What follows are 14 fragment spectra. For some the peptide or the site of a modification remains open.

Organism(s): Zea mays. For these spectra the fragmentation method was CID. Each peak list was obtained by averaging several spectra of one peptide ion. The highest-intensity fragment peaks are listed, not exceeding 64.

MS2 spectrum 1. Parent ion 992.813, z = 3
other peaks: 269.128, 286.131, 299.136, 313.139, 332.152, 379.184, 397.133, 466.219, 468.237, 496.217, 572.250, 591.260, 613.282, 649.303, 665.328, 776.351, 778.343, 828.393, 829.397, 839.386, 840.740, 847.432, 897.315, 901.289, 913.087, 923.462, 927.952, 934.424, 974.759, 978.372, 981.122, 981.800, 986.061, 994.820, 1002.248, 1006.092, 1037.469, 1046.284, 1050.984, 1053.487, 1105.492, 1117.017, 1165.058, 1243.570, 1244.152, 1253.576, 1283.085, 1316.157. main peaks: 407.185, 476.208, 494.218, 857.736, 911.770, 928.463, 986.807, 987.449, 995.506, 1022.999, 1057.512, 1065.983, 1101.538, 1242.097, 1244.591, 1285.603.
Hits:
1) GSVYSPGQSATSPGQHAYQGAVTSWPLSR	90%
Modifications: none
Peaks accounted for:
  286.131 internal TSP
  407.185 b4
  466.219 a5
  476.208 b5-H2O
  494.218 b5
  591.260 b6
  776.351 b8
  829.397 y7-NH3
  911.770 y26^3
  927.952 y17^2
  928.463 y8-NH3
  934.424 b10
  986.807 p-H2O^3
  1057.512 y20^2
  1065.983 b22^2
  1165.058 y22^2
  1242.097 y24^2
  1285.603 y25^2

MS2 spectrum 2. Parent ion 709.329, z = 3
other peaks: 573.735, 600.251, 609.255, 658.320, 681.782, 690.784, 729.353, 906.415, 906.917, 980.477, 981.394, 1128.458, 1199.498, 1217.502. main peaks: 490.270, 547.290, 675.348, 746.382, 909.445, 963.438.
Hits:
1) EAGGPAYHDTFAYAQGPFAR	90%
Modifications: none
Peaks accounted for:
  490.270 y4
  547.290 y5
  573.735 b11^2
  600.251 b12-H2O^2
  609.255 b12^2
  658.320 y6-NH3
  675.348 y6
  681.782 b13-H2O^2
  690.784 b13^2
  729.353 y7-NH3
  746.382 y7
  906.415 y16^2
  906.917 y16^2+i
  909.445 y8
  963.438 y18^2
  980.477 y9
  981.394 b10-H2O
  1128.458 b11-H2O
  1199.498 b12-H2O
  1217.502 b12

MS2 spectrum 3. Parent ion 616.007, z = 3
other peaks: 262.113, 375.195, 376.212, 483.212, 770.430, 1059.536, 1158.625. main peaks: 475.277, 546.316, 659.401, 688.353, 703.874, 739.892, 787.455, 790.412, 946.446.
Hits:
1) FNLALESGNIQIAVASAK	99%
Modifications: none
Peaks accounted for:
  262.113 b2
  375.195 b3
  376.212 y4
  475.277 y5
  546.316 y6
  659.401 y7
  688.353 b6
  770.430 y8-NH3
  787.455 y8
  946.446 b9
  1059.536 b10
  1158.625 y12

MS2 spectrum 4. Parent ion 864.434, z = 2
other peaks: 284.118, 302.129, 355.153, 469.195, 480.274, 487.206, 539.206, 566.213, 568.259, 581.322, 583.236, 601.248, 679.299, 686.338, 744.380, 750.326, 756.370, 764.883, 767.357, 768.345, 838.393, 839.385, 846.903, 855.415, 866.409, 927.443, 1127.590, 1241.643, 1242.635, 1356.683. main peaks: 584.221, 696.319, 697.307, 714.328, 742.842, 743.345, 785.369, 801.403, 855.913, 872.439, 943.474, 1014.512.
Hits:
1) EATANNLAAAGYTGYLK	99%
Modifications: none
Peaks accounted for:
  284.118 b3-H2O
  302.129 b3
  355.153 b4-H2O
  469.195 b5-H2O
  480.274 y4
  487.206 b5
  581.322 y5
  583.236 b6-H2O
  584.221 b6-NH3
  601.248 b6
  686.338 a7
  696.319 b7-H2O
  697.307 b7-NH3
  714.328 b7
  744.380 y6
  767.357 b8-H2O
  768.345 b8-NH3
  785.369 b8
  801.403 y7
  838.393 b9-H2O
  839.385 b9-NH3
  855.415 p-H2O^2
  855.913 p-NH3^2
  872.439 y8
  927.443 b10
  943.474 y9
  1014.512 y10
  1127.590 y11
  1241.643 y12
  1242.635 y12+i

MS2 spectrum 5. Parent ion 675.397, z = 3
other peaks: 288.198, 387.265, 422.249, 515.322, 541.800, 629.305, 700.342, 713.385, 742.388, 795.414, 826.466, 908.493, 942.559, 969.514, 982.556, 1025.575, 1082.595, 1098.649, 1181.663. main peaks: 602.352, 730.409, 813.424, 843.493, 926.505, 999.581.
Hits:
1) EKEELLALVGVLQSQVLR	99%
Modifications: none
Peaks accounted for:
  288.198 y2
  387.265 y3
  422.249 y7^2
  515.322 y4
  541.800 b10^2
  602.352 y5
  629.305 b5
  713.385 y6-NH3
  730.409 y6
  742.388 b6
  795.414 b7-H2O
  813.424 b7
  826.466 y7-NH3
  843.493 y7
  908.493 b8-H2O
  926.505 b8
  942.559 y8
  982.556 y9-NH3
  999.581 y9
  1025.575 b9
  1082.595 b10
  1098.649 y10
  1181.663 b11

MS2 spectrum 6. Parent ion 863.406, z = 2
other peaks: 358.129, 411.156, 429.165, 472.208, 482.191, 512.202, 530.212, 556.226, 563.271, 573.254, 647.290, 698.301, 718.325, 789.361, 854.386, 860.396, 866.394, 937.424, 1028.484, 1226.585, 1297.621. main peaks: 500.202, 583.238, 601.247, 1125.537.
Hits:
1) GGDAGAATPPAAAAGGAEEGK	90%
Modifications: none
Peaks accounted for:
  358.129 b5
  411.156 b6-H2O
  429.165 b6
  472.208 a7
  482.191 b7-H2O
  500.202 b7
  563.271 y13^2
  573.254 a8
  583.238 b8-H2O
  601.247 b8
  647.290 y7
  698.301 b9
  718.325 y8
  789.361 y9
  854.386 p-H2O^2
  860.396 y10
  866.394 b11
  937.424 b12
  1028.484 y12
  1125.537 y13
  1226.585 y14
  1297.621 y15

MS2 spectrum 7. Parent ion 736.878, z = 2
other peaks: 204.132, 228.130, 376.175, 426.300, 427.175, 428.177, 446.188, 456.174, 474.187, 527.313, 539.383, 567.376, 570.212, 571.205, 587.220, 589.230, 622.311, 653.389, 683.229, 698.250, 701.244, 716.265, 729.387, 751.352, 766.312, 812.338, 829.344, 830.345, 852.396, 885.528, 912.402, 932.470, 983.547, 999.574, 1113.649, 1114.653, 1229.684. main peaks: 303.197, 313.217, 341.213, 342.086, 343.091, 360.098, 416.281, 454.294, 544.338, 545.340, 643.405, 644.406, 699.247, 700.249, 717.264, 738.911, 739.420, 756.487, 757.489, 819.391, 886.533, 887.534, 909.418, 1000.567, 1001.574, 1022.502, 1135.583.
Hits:
1) EDDLN[Deamidated]EIVQLVGK	65%
2) EDDLNEIVQ[Deamidated]LVGK	35%
The fragments leave the site open.
Peaks accounted for (top candidate):
  204.132 y2
  303.197 y3
  341.213 internal IVQ
  342.086 b3-H2O
  360.098 b3
  416.281 y4
  454.294 internal IVQL
  527.313 y5-NH3
  544.338 y5
  643.405 y6
  699.247 b6-H2O
  756.487 y7
  885.528 y8
  1000.567 y9
  1113.649 y10
  1114.653 y10+i

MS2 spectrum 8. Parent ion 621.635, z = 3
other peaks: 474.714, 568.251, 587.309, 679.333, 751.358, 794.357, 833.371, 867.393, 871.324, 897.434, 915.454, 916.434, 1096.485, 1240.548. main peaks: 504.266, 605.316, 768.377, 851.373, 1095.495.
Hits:
1) EVEHALDGPFYTTLDR	90%
Modifications: none
Peaks accounted for:
  474.714 b9^2
  504.266 y4
  587.309 y5-H2O
  605.316 y5
  679.333 b6
  751.358 y6-NH3
  768.377 y6
  794.357 b7
  833.371 b8-H2O
  851.373 b8
  897.434 y7-H2O
  915.454 y7
  1095.495 b10
  1096.485 b10+i
  1240.548 b11-H2O

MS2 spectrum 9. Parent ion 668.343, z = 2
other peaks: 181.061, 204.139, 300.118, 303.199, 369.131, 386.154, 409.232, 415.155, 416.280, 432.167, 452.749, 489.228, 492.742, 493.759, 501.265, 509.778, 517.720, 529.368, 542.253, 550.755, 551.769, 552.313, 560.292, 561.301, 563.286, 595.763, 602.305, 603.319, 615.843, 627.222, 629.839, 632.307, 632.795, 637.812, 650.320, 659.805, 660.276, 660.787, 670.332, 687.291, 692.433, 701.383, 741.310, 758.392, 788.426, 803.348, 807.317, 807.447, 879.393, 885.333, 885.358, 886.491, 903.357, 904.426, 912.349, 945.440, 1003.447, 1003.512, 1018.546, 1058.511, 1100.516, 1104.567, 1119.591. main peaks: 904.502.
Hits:
1) ESTNPDYIIVGK	99%
Modifications: none
Peaks accounted for:
  204.139 y2
  300.118 b3-H2O
  303.199 y3
  415.155 b4-NH3
  416.280 y4
  432.167 b4
  452.749 y8^2
  489.228 internal PDYI
  501.265 y9-NH3^2
  509.778 y9^2
  529.368 y5
  551.769 y10-NH3^2
  560.292 y10^2
  602.305 internal PDYII
  603.319 internal PDYII+i
  627.222 b6-NH3
  659.805 p-NH3^2
  692.433 y6
  701.383 internal PDYIIV
  807.317 b7
  807.447 y7
  886.491 y8-H2O
  903.357 b8-NH3
  904.502 y8
  1018.546 y9
  1119.591 y10

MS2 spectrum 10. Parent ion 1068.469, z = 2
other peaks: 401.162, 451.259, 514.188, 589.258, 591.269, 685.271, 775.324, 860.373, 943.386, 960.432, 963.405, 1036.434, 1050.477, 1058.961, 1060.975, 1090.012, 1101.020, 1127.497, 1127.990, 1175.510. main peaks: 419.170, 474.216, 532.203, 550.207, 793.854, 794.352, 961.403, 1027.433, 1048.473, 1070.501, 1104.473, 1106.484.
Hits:
1) ETSTMPQWAGSC[Carbamidomethyl]WYYLR	90%
Modifications: carbamidomethylation on C12
Peaks accounted for:
  401.162 b4-H2O
  419.170 b4
  451.259 y3
  532.203 b5-H2O
  550.207 b5
  775.324 b7
  793.854 y12^2
  943.386 b8-H2O
  960.432 y6
  961.403 b8
  1104.473 y8
  1175.510 y9

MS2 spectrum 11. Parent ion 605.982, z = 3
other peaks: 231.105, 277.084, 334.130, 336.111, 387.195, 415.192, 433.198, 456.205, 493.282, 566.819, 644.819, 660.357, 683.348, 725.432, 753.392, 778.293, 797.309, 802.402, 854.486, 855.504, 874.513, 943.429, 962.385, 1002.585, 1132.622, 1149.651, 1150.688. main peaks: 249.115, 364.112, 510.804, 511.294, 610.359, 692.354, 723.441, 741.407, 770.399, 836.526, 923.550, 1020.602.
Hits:
1) EFGVSM[Oxidation]EPSILVNHIK	99%
Modifications: oxidation on M6
Peaks accounted for:
  249.115 a2
  277.084 internal M[Oxidation]E
  334.130 b3
  364.112 internal SM[Oxidation]E
  415.192 b4-H2O
  433.198 b4
  493.282 y4-H2O
  510.804 y9^2
  511.294 y4
  566.819 y10-NH3^2
  610.359 y5
  660.357 y12-CH4SO^2
  683.348 y12-H2O^2
  692.354 y12^2
  723.441 y6
  770.399 y14^2
  778.293 b7-H2O
  836.526 y7
  923.550 y8
  962.385 b9-H2O
  1002.585 y9-H2O
  1020.602 y9
  1132.622 y10-NH3
  1149.651 y10

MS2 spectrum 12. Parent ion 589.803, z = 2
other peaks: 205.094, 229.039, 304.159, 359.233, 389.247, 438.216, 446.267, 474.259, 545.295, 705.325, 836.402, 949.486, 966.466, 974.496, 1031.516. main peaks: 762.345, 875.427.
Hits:
1) FGVLGC[Carbamidomethyl]ADIAR	99%
Modifications: carbamidomethylation on C6
Peaks accounted for:
  205.094 b2
  304.159 b3
  359.233 y3
  438.216 y8^2
  446.267 a5
  474.259 b5
  545.295 y5
  705.325 b7
  762.345 y7
  875.427 y8
  974.496 y9
  1031.516 y10

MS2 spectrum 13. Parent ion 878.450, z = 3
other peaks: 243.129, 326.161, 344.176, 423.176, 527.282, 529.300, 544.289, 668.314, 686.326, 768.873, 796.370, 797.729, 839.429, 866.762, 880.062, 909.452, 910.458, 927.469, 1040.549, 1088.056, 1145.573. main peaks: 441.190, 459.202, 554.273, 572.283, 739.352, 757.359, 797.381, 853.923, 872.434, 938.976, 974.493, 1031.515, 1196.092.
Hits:
1) ELTDINAGLLGGFHIQDYFPSLGR	99%
Modifications: none
Peaks accounted for:
  243.129 b2
  344.176 b3
  441.190 b4-H2O
  459.202 b4
  529.300 y5
  544.289 a5
  554.273 b5-H2O
  572.283 b5
  668.314 b6-H2O
  686.326 b6
  739.352 b7-H2O
  757.359 b7
  768.873 y13^2
  796.370 b8-H2O
  797.381 y14^2
  797.729 y22^3
  839.429 y7
  853.923 y15^2
  872.434 p-H2O^3
  909.452 b9-H2O
  910.458 y16^2
  927.469 b9
  938.976 y17^2
  974.493 y18^2
  1031.515 y19^2
  1040.549 b10
  1088.056 y20^2
  1145.573 y21^2
  1196.092 y22^2

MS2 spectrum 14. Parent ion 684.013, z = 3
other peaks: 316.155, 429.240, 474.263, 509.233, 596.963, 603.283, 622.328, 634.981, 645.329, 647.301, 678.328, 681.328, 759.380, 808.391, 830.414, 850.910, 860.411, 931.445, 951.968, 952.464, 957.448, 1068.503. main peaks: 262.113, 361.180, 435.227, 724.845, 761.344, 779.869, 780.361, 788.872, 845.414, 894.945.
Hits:
1) FNVIQSGVHHAVNPDPYR	99%
Modifications: none
Peaks accounted for:
  262.113 b2
  361.180 b3
  435.227 y3
  474.263 b4
  596.963 y16^3
  603.283 y10^2
  634.981 y17^3
  645.329 b12^2
  647.301 y5
  678.328 p-NH3^3
  681.328 y12^2
  724.845 y13^2
  761.344 y6
  779.869 y14-H2O^2
  780.361 y14-NH3^2
  788.872 y14^2
  808.391 b15^2
  845.414 y15^2
  860.411 y7
  894.945 y16^2
  931.445 y8
  951.968 y17^2
  952.464 y17^2+i
  1068.503 y9